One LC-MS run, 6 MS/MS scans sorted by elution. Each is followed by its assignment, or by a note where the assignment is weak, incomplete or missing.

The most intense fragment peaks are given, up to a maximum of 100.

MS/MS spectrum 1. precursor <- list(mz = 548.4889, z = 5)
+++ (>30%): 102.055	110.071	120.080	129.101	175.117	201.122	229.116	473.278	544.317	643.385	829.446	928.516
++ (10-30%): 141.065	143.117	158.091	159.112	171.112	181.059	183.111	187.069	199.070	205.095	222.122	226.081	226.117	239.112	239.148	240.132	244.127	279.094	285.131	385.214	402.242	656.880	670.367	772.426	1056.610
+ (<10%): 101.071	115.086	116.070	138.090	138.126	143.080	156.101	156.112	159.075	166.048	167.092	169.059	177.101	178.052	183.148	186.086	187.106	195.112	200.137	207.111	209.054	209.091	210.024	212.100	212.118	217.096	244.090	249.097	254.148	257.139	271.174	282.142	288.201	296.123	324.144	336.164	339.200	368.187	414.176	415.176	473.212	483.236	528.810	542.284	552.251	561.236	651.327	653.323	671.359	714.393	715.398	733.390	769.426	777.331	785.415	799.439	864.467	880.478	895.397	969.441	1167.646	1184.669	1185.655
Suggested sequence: VENPTHFSVEGIDKQKVGEVAANIR at M+1 95%
Organism: Streptomyces coelicolor
Neutral mass: 2737.408 Da (M+1 peak)
Marked peaks: immonium H = 110.071, y5 = 544.317, a2 = 201.122, y8 = 829.446, y4 = 473.278, immonium E = 102.055, y1 = 175.117, y6 = 643.385, immonium F = 120.080, b2 = 229.116, y9 = 928.516, y10 = 1056.610, internal GI-CO = 143.117, internal HF = 285.131, internal SV-CO = 159.112, internal EN-H2O = 226.081, internal DK = 244.127, y3 = 402.242, y1-NH3 = 158.091, internal GI = 171.112, internal TH = 239.112, internal EG = 187.069, y3-NH3 = 385.214, y12++ = 656.880, y7 = 772.426, internal AN = 186.086, y13++ = 714.393, y15++ = 799.439, immonium Q = 101.071, internal AA-CO = 115.086, y11 = 1184.669, y2 = 288.201, y2-NH3 = 271.174, internal EN = 244.090, internal HF-CO = 257.139, internal AA = 143.080, internal THFS = 473.212, internal PTH = 336.164, internal EG-H2O = 169.059, internal NP = 212.100, internal SV = 187.106, y11-NH3 = 1167.646, internal EG-CO = 159.075, b8-NH3 = 895.397, internal EGID = 415.176, y10++ = 528.810

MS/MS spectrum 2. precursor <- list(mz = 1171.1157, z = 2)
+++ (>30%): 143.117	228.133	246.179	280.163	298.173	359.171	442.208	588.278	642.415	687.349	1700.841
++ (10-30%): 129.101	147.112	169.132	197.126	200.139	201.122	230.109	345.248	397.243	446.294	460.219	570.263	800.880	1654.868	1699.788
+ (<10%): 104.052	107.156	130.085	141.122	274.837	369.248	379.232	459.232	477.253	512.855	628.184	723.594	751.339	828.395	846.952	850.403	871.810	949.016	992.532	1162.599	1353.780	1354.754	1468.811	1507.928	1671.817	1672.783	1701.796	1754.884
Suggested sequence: [Carbamidomethyl]-LGMTQVWDENNRVVPVTVVK 75%
Neutral mass: 2340.217 Da
Marked peaks: b2 = 228.133, a1 = 143.117, y6 = 642.415, y2 = 246.179, b6 = 687.349, b4-H2O = 442.208, b5 = 588.278, internal PVT-H2O = 280.163, b3 = 359.171, internal PVT = 298.173, y4 = 446.294, b14 = 1699.788, b4 = 460.219, y1-H2O = 129.101, y1 = 147.112, internal VP-CO = 169.132, b5-H2O = 570.263, internal VPVT = 397.243, a2 = 200.139, internal TQ = 230.109, b13++ = 800.880, internal VT = 201.122, y3 = 345.248, y14 = 1654.868, internal VP = 197.126, precursor-NH3++ = 1162.599, y1-NH3 = 130.085, b12++ = 751.339, b14++ = 850.403, a14 = 1671.817, y13 = 1468.811, immonium M = 104.052, y12 = 1353.780

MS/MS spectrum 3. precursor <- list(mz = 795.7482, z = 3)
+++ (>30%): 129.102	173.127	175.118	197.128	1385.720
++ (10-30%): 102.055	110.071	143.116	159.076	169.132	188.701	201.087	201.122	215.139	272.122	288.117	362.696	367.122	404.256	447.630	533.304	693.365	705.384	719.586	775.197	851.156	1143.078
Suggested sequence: TGELDIAEAVPVAQAASLDEKTR at M+1 90%
Organism: Streptomyces coelicolor
Neutral mass: 2384.223 Da (M+1 peak)
Marked peaks: y1 = 175.118, y13 = 1385.720, b2 = 159.076, b3 = 288.117, y13++ = 693.365, internal AEA = 272.122, immonium E = 102.055, y4 = 533.304, y3 = 404.256

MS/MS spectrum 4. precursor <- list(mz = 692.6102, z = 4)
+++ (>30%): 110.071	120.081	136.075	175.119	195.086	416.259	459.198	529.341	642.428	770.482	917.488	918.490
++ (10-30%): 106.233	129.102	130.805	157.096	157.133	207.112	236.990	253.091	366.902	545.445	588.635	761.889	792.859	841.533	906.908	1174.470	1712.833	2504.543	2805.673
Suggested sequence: HGTYPPGPGPEIHDQTQLAQLIALGR at M+1 90%
Organism: Streptomyces coelicolor
Neutral mass: 2766.412 Da (M+1 peak)
Marked peaks: immonium H = 110.071, y5 = 529.341, y4 = 416.259, y6 = 642.428, b4 = 459.198, immonium Y = 136.075, y7 = 770.482, y1 = 175.119, b2 = 195.086, b17++ = 906.908, y8 = 841.533, internal HD = 253.091

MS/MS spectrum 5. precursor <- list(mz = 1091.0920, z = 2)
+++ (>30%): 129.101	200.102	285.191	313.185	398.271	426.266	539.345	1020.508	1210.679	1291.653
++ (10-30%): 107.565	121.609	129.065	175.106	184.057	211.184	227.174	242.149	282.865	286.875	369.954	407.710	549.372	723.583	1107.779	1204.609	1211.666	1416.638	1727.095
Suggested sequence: AGALLIVC[Carbamidomethyl]GDPQRINSVLGAGV at M+1 90%
Organism: Streptomyces coelicolor
Neutral mass: 2180.169 Da (M+1 peak)
Marked peaks: b5 = 426.266, b4 = 313.185, y12 = 1210.679, b3 = 200.102, a4 = 285.191, b6 = 539.345, a5 = 398.271, y2 = 175.106, internal LL = 227.174, internal GAL = 242.149, b2 = 129.065

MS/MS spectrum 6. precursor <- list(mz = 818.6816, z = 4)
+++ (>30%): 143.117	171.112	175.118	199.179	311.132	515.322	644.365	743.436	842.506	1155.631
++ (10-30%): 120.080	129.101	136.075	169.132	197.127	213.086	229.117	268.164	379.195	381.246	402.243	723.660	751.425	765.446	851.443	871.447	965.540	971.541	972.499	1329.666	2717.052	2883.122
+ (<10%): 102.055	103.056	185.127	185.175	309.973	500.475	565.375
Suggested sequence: AVEPVALALAELLDNATSYSSPDTVVEINIR at M+1 90%
Organism: Streptomyces coelicolor
Neutral mass: 3270.697 Da (M+1 peak)
Marked peaks: y6 = 743.436, a2 = 143.117, y5 = 644.365, y4 = 515.322, y10 = 1155.631, b2 = 171.112, y1 = 175.118, y7 = 842.506, immonium Y = 136.075, internal PV-CO = 169.132, internal PD = 213.086, b8 = 751.425, internal PV = 197.127, internal VE = 229.117, y3 = 402.243, internal PVAL = 381.246, internal PVA = 268.164, b4-H2O = 379.195, internal AL = 185.127, immonium E = 102.055

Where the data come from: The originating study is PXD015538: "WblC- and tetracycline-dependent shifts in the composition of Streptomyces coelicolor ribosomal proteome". The sample was taken from Streptomyces coelicolor A3(2). Conditions of this sample: strain: A3(2); material: 70S ribosome fraction; genotype: wild type; treatment: untreated. The protein sample was treated with trypsin for digestion. The instrument was Q Exactive, and the fragmentation method was HCD.